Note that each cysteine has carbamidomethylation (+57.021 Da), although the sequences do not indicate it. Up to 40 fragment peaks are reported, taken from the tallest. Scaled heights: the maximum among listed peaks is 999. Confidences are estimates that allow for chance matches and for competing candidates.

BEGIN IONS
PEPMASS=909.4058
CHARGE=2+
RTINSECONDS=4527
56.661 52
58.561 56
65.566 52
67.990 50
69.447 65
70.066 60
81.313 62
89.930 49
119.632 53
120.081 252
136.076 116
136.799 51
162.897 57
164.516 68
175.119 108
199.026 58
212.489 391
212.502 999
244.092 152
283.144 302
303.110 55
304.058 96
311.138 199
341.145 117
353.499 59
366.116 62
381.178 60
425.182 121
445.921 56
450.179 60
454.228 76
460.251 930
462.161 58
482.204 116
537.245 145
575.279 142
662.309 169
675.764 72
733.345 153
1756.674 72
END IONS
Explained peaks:
175.12 → y1
460.25 → y4
575.28 → y5
662.31 → y6
733.35 → y7
311.14 → b2
425.18 → b3
482.20 → b4
283.14 → a2
303.11 → int(NGM)
70.07 → immonium P
120.08 → immonium F
136.08 → immonium Y
Best match: FYNGMTLEEASDPSTR
Probability: 99%
Mods: none; Elemental formula: C77H116N20O29S; Precursor mass error: +1.8 ppm; Share of listed intensity explained: 46%; Backbone bonds with an ion: 8 of 15; Organism: Cryptococcus neoformans

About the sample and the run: Biological source: Cryptococcus neoformans VNI. enzyme=trypsin. For these measurements the instrument was Q Exactive HF.